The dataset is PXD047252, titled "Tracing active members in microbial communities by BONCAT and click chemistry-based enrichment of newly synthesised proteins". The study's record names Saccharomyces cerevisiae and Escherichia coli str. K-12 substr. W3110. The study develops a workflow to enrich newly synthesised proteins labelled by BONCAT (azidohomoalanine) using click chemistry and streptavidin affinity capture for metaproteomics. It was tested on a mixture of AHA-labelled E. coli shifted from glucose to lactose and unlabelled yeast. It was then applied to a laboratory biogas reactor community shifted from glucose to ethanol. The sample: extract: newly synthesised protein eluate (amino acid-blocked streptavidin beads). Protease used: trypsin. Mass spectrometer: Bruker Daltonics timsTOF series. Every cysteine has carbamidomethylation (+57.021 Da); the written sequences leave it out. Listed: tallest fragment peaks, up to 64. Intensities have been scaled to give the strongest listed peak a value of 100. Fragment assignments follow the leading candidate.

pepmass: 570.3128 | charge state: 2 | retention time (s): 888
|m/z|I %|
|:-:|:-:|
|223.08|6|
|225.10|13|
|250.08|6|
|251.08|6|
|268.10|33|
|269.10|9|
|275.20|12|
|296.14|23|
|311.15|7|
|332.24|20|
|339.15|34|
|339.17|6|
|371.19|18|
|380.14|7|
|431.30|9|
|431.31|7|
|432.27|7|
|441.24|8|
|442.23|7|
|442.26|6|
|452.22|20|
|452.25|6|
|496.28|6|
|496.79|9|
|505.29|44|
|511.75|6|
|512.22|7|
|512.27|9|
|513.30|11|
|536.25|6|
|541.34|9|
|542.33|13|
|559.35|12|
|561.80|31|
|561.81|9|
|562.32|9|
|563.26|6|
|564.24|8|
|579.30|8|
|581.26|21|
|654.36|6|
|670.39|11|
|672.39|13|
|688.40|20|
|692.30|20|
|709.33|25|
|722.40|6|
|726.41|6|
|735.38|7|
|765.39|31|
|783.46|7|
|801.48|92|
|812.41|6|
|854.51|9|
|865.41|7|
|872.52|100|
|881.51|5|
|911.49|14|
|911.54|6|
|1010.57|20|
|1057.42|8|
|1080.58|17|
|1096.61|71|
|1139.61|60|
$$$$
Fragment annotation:
  275.20 y2
  431.30 y4
  559.35 y5
  688.40 y6
  801.48 y7
  872.52 y8
  505.29 y9(2+)
  268.10 b2
  339.15 b3
  452.22 b4
  581.26 b5
  709.33 b6
  865.41 b8
  542.33 y5-17
  670.39 y6-18
  783.46 y7-18
  854.51 y8-18
  563.26 b5-18
  692.30 b6-17
  311.15 a3
  561.80 precursor-17(2+)
  1139.61 precursor
  371.19 internal-IEQ
  442.23 internal-AIEQ
Candidate sequences:
* [Carbamyl]-SHAIEQVGKK, probable
Modifications: carbamylation on the N-terminus
Elemental formula: C48H82N16O16
Error: +1.4 ppm
Intensity explained: 58%
Bonds covered: 7 of 9
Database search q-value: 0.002
Taxon: Escherichia coli
Observed mass: 1138.611 Da